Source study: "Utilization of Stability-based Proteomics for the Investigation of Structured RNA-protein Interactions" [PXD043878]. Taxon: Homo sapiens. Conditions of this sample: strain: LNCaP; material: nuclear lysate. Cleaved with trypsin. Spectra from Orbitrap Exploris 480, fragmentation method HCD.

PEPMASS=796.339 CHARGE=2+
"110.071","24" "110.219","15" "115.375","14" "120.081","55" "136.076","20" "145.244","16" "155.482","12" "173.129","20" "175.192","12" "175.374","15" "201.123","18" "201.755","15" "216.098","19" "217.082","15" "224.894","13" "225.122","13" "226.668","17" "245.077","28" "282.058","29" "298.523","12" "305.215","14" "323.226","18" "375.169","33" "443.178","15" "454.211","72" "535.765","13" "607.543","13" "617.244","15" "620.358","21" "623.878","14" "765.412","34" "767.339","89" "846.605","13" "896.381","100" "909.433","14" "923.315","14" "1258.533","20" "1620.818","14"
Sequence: (+304.21)-C(+45.99)PTDELSLTNC(+45.99)
Assignment confidence: moderate, 65%
Could also be: other - very weak, 35%
Neutral mass: 1590.663 Da
Ions assigned: 282.058 = y2; 305.215 = cleaved tag; 443.178 = int PTDE; 454.211 = b1; 767.339 = b4; 896.381 = b5